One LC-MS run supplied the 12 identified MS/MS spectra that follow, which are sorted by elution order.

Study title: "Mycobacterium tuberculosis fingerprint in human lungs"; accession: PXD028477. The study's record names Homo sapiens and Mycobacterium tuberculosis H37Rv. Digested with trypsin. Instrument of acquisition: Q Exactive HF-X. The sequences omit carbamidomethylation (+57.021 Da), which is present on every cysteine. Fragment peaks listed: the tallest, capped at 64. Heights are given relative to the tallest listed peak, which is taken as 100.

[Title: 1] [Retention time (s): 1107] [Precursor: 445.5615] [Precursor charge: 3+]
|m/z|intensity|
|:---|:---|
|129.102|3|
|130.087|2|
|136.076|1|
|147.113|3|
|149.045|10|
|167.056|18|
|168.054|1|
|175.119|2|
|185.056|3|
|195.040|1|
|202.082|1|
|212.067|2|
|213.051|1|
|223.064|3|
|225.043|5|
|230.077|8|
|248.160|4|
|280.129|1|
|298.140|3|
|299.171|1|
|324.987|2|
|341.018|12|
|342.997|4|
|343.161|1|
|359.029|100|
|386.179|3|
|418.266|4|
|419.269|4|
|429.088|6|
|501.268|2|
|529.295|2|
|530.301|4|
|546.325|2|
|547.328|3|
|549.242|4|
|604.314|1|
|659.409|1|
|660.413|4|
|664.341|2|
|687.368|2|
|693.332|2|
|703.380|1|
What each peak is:
129.10 → y1-H2O
130.09 → y1-NH3
136.08 → Imm-Y
147.11 → y1
386.18 → b4
501.27 → y5
549.24 → b5
687.37 → y7
Likeliest peptide: RGGDYVSVGPAEK
Probability: 0.90
Not ruled out: none
Formula: C57H91N17O20 | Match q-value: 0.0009 | Taxon: Mycobacterium tuberculosis | Observed mass: 1333.663 Da

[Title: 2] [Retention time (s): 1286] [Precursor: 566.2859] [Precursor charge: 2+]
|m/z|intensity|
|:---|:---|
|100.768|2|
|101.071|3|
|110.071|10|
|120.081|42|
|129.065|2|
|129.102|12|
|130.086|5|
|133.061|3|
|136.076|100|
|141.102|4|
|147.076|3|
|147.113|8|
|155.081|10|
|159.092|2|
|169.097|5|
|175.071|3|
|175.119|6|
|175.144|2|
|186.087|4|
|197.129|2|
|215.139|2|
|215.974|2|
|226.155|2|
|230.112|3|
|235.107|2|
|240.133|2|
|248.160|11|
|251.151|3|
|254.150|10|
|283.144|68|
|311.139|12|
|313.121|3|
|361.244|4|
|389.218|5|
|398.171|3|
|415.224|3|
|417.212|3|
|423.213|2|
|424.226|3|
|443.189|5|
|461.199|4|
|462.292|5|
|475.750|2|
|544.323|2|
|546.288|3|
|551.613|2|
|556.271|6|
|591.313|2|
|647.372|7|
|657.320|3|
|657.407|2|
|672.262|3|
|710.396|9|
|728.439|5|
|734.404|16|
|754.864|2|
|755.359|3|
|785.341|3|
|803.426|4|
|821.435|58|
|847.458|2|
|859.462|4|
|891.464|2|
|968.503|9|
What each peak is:
101.07 → Imm-Q
120.08 → Imm-F
129.10 → y1-H2O
130.09 → y1-NH3
136.08 → Imm-Y
147.08 → internal-SS-CO
147.11 → y1
175.07 → internal-SS
186.09 → internal-GQ
197.13 → internal-TI-H2O
215.14 → internal-TI
230.11 → internal-QT
235.11 → internal-FS
248.16 → y2
283.14 → a2
311.14 → b2
361.24 → y3
398.17 → b3
462.29 → y4
475.75 → y9-H2O^2
647.37 → y6
734.40 → y7
803.43 → y8-H2O
821.44 → y8
968.50 → y9
Likeliest peptide: YFSSGQTITK
Probability: 0.99
Not ruled out: none
Formula: C51H78N12O17 | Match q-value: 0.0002 | Taxon: Mycobacterium tuberculosis | Observed mass: 1130.557 Da

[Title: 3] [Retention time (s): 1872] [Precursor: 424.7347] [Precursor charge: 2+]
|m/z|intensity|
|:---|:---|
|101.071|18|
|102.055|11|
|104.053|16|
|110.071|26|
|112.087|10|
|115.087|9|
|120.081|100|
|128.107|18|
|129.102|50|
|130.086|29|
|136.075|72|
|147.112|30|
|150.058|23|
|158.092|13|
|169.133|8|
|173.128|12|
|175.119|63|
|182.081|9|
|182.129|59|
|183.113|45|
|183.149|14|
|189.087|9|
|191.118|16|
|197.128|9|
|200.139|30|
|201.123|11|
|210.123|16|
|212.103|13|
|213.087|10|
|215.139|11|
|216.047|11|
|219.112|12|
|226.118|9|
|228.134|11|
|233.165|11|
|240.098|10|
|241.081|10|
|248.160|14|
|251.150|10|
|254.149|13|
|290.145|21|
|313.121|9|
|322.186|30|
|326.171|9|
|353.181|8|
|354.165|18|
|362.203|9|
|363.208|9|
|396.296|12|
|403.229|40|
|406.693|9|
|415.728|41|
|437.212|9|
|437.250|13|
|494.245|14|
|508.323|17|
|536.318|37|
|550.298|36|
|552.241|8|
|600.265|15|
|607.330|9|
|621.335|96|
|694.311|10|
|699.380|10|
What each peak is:
101.07 → a1
112.09 → Imm-R-NH3
120.08 → Imm-F
158.09 → y1-NH3
175.12 → y1
200.14 → a2
210.12 → b2-H2O
228.13 → b2
290.15 → y2
403.23 → y3
415.73 → prec-H2O^2
550.30 → y4
621.34 → y5
Likeliest peptide: QVAFLDR
Probability: 0.98
Not ruled out: none
Formula: C38H61N11O11 | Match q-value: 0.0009 | Taxon: Mycobacterium tuberculosis | Observed mass: 847.455 Da

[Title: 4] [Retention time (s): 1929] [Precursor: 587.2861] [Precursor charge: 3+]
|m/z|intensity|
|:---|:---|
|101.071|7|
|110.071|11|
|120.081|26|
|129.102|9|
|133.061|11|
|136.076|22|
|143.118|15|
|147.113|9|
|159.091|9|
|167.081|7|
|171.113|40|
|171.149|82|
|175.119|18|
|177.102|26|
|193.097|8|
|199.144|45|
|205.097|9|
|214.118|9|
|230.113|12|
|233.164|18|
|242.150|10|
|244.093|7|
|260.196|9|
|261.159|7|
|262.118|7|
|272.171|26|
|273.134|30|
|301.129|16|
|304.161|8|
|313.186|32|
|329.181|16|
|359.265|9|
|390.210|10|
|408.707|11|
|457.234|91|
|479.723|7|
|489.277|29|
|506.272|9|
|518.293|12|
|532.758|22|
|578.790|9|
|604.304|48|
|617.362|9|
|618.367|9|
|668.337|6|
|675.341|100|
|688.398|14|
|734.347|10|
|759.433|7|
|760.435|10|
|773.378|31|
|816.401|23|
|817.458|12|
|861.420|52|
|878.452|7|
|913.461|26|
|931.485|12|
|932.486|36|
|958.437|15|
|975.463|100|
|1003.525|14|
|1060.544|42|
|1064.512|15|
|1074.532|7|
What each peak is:
110.07 → Imm-H
120.08 → Imm-F
136.08 → Imm-Y
175.12 → y1
177.10 → a2
205.10 → b2
262.12 → b3
304.16 → y2
532.76 → y10^2
668.34 → y13^2
773.38 → y7
1064.51 → y10
Likeliest peptide: GFGYGTLPGHPVSGEER
Probability: 0.90
Not ruled out: none
Formula: C78H114N22O25 | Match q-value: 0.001 | Taxon: Mycobacterium tuberculosis | Observed mass: 1758.836 Da
Likely also present: IGADGAAVLTER (2+), giving b2 171.11, b3 242.15, y4 518.29, y5 617.36, y6 688.40, y7 759.43, y9 931.49

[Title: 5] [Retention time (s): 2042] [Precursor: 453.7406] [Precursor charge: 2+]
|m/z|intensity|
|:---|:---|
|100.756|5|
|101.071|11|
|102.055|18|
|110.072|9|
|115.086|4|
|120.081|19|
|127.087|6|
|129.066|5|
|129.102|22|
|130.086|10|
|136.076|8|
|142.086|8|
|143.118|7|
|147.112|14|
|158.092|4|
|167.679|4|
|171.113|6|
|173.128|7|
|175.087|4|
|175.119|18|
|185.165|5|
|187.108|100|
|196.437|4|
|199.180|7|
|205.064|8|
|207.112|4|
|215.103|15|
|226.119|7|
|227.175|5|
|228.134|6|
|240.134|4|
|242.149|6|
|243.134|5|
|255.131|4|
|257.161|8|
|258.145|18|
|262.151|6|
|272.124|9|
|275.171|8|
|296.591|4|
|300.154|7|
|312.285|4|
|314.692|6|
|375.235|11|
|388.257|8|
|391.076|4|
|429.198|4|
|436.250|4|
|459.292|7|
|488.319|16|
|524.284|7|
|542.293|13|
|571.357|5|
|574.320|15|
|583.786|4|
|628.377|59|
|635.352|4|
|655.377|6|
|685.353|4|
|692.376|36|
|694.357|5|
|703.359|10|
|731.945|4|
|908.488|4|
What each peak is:
158.09 → y1-NH3
175.12 → y1
187.11 → a2
215.10 → b2
262.15 → y2
272.12 → b3
375.24 → y3
488.32 → y4
571.36 → y5-CH4SO
628.38 → y6-CH4SO
635.35 → y5
692.38 → y6
Likeliest peptide: DVGM[+15.9949]LLSR
Probability: 0.99
Not ruled out: none
Formula: C37H67N11O13S | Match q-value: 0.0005 | Taxon: Mycobacterium tuberculosis | Observed mass: 905.467 Da
Likely also present: NKLEGLEDALQK (3+), giving y1 147.11, y2 275.17, y3 388.26, y4 459.29, b5 542.29, y5 574.32, b6 655.38, y6 703.36

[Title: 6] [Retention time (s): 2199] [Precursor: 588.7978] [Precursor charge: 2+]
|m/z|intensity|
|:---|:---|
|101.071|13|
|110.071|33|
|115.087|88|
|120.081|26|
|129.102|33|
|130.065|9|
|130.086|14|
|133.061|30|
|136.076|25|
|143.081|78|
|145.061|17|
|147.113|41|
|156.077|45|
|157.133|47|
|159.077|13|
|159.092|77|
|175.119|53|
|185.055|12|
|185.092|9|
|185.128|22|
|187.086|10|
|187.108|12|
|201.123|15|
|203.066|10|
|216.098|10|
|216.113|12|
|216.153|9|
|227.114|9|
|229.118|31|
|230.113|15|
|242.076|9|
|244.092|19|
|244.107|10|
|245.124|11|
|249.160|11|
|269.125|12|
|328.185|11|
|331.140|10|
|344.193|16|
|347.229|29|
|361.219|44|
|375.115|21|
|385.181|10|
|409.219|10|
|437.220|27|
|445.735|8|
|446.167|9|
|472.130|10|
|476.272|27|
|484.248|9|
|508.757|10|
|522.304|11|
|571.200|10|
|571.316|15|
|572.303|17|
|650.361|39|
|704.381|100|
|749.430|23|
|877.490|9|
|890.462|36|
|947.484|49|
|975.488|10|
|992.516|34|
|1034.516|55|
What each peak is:
115.09 → a2
129.10 → y1-H2O
130.09 → y1-NH3
143.08 → b2
145.06 → internal-SG
147.11 → y1
159.08 → internal-AS
159.09 → Imm-W
201.12 → internal-TV
216.10 → internal-ASG
216.11 → internal-GW-CO
229.12 → internal-DI
230.11 → b3
244.11 → internal-GW
269.13 → b4-H2O
331.14 → internal-SGW
347.23 → y3
437.22 → y7-NH3^2
445.74 → y7^2
446.17 → internal-SGWD
476.27 → y4
508.76 → y9-H2O^2
704.38 → y6
890.46 → y7
947.48 → y8
1034.52 → y9
Likeliest peptide: AASGWDIETVK
Probability: 0.99
Not ruled out: none
Formula: C52H81N13O18 | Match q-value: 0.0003 | Taxon: Mycobacterium tuberculosis | Observed mass: 1175.581 Da
Likely also present: ALDQVQLAYR (2+), giving y1 175.12, b2 185.13, y3 409.22, y4 522.30, y5 650.36, y6 749.43, y7 877.49, y8 992.52

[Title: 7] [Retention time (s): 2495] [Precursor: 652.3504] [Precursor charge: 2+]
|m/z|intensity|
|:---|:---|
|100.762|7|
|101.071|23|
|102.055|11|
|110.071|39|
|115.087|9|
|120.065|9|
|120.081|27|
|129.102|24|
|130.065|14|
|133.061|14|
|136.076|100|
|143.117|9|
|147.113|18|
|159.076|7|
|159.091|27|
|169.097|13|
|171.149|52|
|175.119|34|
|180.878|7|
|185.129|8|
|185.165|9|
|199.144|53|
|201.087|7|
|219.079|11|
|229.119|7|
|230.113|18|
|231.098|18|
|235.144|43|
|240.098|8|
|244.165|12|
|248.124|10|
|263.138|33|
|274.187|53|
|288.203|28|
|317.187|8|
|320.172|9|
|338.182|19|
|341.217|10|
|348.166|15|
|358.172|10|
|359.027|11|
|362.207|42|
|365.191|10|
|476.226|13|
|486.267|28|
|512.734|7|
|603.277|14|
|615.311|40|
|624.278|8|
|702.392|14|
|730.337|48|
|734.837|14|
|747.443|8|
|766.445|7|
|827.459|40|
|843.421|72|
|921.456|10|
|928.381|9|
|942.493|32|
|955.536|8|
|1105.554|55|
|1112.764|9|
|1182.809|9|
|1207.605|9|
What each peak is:
102.06 → Imm-E
136.08 → Imm-Y
171.15 → a2
175.12 → y1
199.14 → b2
229.12 → internal-ID
235.14 → internal-VY-CO
263.14 → internal-VY
274.19 → y2
362.21 → b3
486.27 → y4
615.31 → y5
730.34 → y6
843.42 → y7
942.49 → y8
1105.55 → y9
Likeliest peptide: VVYVIDEPDVR
Probability: 0.99
Not ruled out: none
Formula: C59H94N14O19 | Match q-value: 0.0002 | Taxon: Mycobacterium tuberculosis | Observed mass: 1302.686 Da

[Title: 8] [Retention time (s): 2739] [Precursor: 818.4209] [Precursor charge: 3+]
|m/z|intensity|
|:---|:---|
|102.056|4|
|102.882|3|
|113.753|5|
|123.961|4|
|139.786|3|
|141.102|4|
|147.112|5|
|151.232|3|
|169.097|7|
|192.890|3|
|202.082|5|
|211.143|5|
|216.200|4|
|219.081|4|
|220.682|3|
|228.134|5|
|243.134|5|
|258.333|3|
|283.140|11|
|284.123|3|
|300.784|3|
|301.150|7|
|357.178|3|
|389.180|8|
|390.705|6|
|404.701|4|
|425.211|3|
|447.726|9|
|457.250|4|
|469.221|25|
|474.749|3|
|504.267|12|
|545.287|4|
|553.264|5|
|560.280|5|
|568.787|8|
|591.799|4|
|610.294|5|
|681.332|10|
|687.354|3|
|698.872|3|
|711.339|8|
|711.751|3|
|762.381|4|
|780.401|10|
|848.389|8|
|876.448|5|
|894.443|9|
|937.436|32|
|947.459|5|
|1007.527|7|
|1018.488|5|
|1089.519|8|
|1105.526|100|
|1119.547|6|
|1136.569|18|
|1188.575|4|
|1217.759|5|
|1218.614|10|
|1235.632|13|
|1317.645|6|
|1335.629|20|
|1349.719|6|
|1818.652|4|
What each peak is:
102.06 → Imm-E
141.10 → internal-PA-CO
169.10 → internal-PA
211.14 → internal-LP
228.13 → internal-NL
243.13 → internal-LE
283.14 → internal-SVN-H2O
301.15 → internal-SVN
357.18 → internal-NLE
390.71 → b8^2
425.21 → internal-HTSV
447.73 → b9^2
469.22 → y8^2
504.27 → b10^2
553.26 → y10^2
560.28 → b11-NH3^2
568.79 → b11^2
610.29 → b6
681.33 → b7
711.34 → y6
762.38 → b8-H2O
780.40 → b8
894.44 → b9
937.44 → y8
1007.53 → b10
1105.53 → y10
1119.55 → b11-NH3
1136.57 → b11
1218.61 → y11
1235.63 → b12
Likeliest peptide: AHTSVNAVNLEVLPAPEYSSAQR
Probability: 0.90
Not ruled out: none
Formula: C106H169N31O36 | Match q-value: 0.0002 | Taxon: Mycobacterium tuberculosis | Observed mass: 2452.241 Da

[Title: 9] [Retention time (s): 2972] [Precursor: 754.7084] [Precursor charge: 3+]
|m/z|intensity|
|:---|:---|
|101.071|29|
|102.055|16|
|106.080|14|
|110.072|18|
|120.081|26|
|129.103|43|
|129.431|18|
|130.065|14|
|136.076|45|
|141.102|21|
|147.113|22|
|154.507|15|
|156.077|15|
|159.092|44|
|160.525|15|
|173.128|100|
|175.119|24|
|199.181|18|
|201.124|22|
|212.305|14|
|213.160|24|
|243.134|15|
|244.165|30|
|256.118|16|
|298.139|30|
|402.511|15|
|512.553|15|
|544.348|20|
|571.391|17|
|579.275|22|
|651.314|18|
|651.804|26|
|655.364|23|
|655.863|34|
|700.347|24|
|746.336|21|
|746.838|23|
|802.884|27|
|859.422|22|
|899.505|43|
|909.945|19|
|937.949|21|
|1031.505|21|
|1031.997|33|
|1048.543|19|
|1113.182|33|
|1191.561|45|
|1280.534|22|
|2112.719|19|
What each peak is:
101.07 → Imm-Q
102.06 → Imm-E
110.07 → Imm-H
159.09 → Imm-W
173.13 → a2
175.12 → y1
201.12 → b2
651.31 → y11-H2O^2
651.80 → y11-NH3^2
700.35 → y6
746.34 → y13^2
746.84 → y13^2 isotope
802.88 → y14^2
859.42 → y15^2
909.95 → y16^2
1031.51 → y18^2
1191.56 → y10
Likeliest peptide: TVGWTLIGDQPEHQWAGNPR
Probability: 0.90
Not ruled out: none
Formula: C101H148N30O30 | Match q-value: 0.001 | Taxon: Mycobacterium tuberculosis | Observed mass: 2261.103 Da

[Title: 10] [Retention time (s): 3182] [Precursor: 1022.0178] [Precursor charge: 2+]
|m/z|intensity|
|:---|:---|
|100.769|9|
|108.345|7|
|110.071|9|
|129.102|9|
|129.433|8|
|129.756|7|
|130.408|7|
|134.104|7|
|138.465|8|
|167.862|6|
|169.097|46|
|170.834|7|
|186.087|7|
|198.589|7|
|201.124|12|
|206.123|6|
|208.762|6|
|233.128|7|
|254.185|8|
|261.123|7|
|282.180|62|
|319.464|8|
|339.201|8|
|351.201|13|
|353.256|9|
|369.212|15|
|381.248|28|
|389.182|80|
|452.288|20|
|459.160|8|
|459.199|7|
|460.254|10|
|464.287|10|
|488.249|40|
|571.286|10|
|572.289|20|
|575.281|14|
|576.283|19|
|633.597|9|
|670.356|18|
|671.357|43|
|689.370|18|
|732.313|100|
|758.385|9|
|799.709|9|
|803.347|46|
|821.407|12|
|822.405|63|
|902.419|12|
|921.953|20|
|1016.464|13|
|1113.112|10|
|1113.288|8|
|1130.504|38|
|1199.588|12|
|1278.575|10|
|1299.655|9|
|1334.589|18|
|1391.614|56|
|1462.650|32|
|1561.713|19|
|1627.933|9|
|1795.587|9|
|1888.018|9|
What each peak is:
129.10 → y1-H2O
186.09 → internal-AGG
201.12 → b2
282.18 → internal-IPA
351.20 → b4-H2O
369.21 → b4
381.25 → internal-PAIV
452.29 → internal-PAIVA
464.29 → b5-H2O
732.31 → y8
803.35 → y9
902.42 → y10
921.95 → y22^2
1016.46 → y12
1130.50 → y14
1334.59 → y16
1391.61 → y17
1462.65 → y18
1561.71 → y19
Likeliest peptide: SIPAIVAGGFGGGGVAPSGGGDDK
Probability: 0.90
Not ruled out: none
Formula: C88H139N25O31 | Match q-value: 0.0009 | Taxon: Mycobacterium tuberculosis | Observed mass: 2042.021 Da

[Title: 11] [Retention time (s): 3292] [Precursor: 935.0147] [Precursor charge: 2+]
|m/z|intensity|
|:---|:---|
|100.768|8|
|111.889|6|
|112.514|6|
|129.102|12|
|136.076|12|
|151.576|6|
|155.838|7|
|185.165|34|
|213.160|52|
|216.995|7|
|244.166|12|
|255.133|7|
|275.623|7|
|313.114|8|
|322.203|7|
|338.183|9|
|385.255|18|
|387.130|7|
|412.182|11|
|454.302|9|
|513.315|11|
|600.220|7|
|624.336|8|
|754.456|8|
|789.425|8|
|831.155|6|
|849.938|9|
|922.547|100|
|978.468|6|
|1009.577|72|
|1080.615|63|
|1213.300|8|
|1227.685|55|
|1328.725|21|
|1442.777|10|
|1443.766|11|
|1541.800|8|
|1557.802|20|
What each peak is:
185.17 → a2
213.16 → b2
385.26 → y3
513.32 → y4
624.34 → b6-H2O
754.46 → y6
922.55 → y8
1009.58 → y9
1080.62 → y10
1227.69 → y11
1328.73 → y12
1442.78 → y13
1557.80 → y14
Likeliest peptide: VLVDNTFASPALQQPLR
Probability: 0.99
Not ruled out: none
Formula: C84H137N23O25 | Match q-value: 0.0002 | Taxon: Mycobacterium tuberculosis | Observed mass: 1868.015 Da

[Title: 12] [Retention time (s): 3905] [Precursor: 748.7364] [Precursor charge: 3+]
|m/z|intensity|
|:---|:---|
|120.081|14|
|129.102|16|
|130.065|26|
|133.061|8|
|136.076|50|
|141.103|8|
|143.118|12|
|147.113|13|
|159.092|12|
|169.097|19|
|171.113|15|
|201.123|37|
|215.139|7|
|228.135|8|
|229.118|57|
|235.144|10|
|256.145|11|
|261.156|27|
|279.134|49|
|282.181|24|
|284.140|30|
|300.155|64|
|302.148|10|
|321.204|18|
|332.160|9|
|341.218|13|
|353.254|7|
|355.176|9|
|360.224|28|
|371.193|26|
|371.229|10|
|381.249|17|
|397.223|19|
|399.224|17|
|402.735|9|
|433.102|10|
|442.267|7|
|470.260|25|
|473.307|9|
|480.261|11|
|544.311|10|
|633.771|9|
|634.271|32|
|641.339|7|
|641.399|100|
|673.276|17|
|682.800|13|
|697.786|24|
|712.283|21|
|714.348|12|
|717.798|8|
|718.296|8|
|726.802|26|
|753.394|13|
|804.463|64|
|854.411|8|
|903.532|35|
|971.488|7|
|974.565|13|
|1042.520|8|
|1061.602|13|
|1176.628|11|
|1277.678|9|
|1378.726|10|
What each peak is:
129.10 → y1-H2O
136.08 → Imm-Y
141.10 → internal-AP-CO
143.12 → internal-AV-CO
147.11 → y1
159.09 → Imm-W
169.10 → internal-AP
171.11 → internal-AV
201.12 → a2
215.14 → internal-LT
229.12 → b2
256.15 → internal-PW-CO
261.16 → y2
282.18 → internal-PAI
284.14 → internal-PW
300.16 → b3
321.20 → y6^2
332.16 → internal-YPA
355.18 → internal-APW
360.22 → y3
371.19 → internal-EAVA
371.23 → a4
381.25 → internal-PAIV
397.22 → internal-PWL
399.22 → b4
402.74 → y7^2
442.27 → a5
470.26 → b5
473.31 → y4
641.40 → y6
714.35 → internal-PWLTTD
753.39 → b7
804.46 → y7
903.53 → y8
974.57 → y9
1061.60 → y10
1176.63 → y11
1277.68 → y12
1378.73 → y13
Likeliest peptide: VEAVAPWLTTDSAVYPAIVNK
Probability: 0.99
Not ruled out: none
Formula: C104H162N24O31 | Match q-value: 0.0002 | Taxon: Mycobacterium tuberculosis | Observed mass: 2243.187 Da